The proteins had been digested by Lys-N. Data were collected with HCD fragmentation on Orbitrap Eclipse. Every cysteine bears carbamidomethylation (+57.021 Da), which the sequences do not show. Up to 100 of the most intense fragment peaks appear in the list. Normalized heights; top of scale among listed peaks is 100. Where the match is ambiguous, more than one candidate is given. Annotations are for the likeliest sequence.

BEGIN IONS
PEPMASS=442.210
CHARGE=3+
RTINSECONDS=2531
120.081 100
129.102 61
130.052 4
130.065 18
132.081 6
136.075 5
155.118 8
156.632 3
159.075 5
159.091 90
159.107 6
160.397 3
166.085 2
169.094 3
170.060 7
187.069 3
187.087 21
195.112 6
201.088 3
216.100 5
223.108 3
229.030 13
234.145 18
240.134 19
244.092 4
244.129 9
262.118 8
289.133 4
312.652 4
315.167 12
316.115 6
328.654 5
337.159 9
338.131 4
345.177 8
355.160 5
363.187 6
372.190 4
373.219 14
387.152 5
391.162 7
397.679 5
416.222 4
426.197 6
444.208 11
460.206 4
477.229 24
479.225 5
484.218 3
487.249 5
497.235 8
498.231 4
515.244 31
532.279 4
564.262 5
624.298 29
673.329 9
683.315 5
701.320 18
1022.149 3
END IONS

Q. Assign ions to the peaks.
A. Imm-F 120.081, int. DA-CO 159.075, Imm-W 159.091, int. DA 187.069, int. AE 201.088, int. NE-CO 216.100, y2 234.145, int. NE 244.092, b2 244.129, int. FN 262.118, y5(2+) 312.652, b3 315.167, int. DAE 316.115, y3-H2O 345.177, y3 363.187, int. NEK 372.190, int. DAEA 387.152, int. FNE 391.162, b4-H2O 426.197, b4 444.208, y4-NH3 460.206, y4 477.229, a5 487.249, b5-H2O 497.235, b5 515.244, y5 624.298, a6 673.329, b6-H2O 683.315, b6 701.320

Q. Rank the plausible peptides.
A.
* KDAEAWFNEKS, probability 0.99

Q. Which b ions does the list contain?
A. b2, b3, b4, b5 and b6.